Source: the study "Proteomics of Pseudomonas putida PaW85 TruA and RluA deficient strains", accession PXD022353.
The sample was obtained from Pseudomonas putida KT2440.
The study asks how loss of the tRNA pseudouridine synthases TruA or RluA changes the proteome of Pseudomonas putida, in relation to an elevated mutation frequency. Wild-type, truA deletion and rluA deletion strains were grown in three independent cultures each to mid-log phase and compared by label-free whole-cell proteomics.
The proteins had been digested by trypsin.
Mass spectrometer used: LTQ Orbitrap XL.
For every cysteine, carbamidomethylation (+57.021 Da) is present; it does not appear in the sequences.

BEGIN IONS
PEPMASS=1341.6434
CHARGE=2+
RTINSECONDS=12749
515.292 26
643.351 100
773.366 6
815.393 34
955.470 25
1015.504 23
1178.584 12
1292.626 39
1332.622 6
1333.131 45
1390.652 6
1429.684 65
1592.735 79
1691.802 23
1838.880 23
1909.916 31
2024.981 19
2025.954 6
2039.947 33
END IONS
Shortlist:
  SSGAELLDAFVYHNYSIGDQPGSVR [99%]
PTMs: none
Calculated monoisotopic mass: 2681.2722 Da
Share of listed intensity explained: 99%
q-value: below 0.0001
Taxon: Pseudomonas putida
Precursor neutral mass: 2681.272 Da
Order not fixed by the main ion series: S1-L7, S16-I17, G18-D19, P21-R25
Assigned peaks:
- y5, 515.292
- y6, 643.351
- b8, 773.366
- y8, 815.393
- y17 2+, 955.470
- y10, 1015.504
- y11, 1178.584
- y12, 1292.626
- p-H2O 2+, 1332.622
- p-NH3 2+, 1333.131
- b13, 1390.652
- y13, 1429.684
- y14, 1592.735
- y15, 1691.802
- y16, 1838.880
- y17, 1909.916
- y18, 2024.981
- b19, 2039.947